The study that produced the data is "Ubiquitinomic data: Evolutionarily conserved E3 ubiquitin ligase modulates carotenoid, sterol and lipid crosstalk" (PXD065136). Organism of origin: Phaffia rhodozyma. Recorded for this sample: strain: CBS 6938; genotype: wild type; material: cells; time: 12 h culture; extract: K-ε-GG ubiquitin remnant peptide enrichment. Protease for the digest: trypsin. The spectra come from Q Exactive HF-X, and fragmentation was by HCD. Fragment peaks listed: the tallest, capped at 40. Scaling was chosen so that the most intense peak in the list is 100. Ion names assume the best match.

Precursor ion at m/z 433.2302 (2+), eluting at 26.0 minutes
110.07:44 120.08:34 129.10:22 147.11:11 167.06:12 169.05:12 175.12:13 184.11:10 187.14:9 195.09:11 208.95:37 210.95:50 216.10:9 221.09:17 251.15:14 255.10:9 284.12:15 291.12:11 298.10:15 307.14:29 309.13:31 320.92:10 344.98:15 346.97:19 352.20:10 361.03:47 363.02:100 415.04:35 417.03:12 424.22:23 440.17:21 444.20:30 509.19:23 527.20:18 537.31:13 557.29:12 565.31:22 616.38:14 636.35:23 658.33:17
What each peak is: 175.12 y1, 565.31 y5, 636.35 y6, 284.12 b3-NH3, 424.22 precursor-H2O++, 120.08 imm. F
Candidates, best first: {"QTAGSVFR": 0.90}
Chemical formula: C37H60N12O12 | Monoisotopic mass: 864.4454 Da | Intensity explained: 15% | Bond coverage: 3 of 7 | Protein match: Uncharacterized protein (A0A0F7SLJ1) | Species: Phaffia rhodozyma | Observed mass: 864.446 Da